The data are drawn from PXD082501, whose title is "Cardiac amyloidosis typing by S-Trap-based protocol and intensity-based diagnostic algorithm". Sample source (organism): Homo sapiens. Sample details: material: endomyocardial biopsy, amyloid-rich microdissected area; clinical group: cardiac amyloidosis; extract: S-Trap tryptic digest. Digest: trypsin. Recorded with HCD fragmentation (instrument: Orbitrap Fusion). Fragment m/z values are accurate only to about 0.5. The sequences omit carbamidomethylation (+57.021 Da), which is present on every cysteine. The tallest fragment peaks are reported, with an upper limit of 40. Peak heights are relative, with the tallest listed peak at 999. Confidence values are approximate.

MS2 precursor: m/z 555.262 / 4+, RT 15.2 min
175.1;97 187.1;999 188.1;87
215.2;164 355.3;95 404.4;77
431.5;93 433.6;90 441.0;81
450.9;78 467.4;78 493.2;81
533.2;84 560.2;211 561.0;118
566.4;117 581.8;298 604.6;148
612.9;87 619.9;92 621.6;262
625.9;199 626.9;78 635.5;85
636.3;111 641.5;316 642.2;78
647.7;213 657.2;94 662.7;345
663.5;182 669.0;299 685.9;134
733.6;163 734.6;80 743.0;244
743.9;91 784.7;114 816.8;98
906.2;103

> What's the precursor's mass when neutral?
M = (m/z − 1.00728) × 4 = 2217.019 Da.

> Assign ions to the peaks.
175.1 = y(1) +R; 404.4 = y(3) +TQ; 533.2 = y(4) +E; 733.6 = y(6) +AE; 621.6 = y(10) 2+; 685.9 = y(11) 2+ +E; 743.0 = y(12) 2+ +N; 816.8 = y(13) 2+ +M(ox); 625.9 = y(15) 3+ +DQ; 669.0 = y(16) 3+ +E; 215.2 = b(2) +TL; 636.3 = b(10) 2+; 187.1 = a(2); 662.7 = y(5) or y(16)-H2O 3+; 734.6 = y(6) isotope

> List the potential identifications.
  TLEDQM(ox)NEHRSKAEETQR (confidence 99%)

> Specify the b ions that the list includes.
b2 and b10.

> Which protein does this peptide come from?
Myosin-7 (MYH7, P12883), residues 1251 to 1268.

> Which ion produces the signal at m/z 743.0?
The peak at m/z 743.0 is the ion y(12) 2+, which here means the last 12 residues (NEHRSKAEETQR), charge 2+.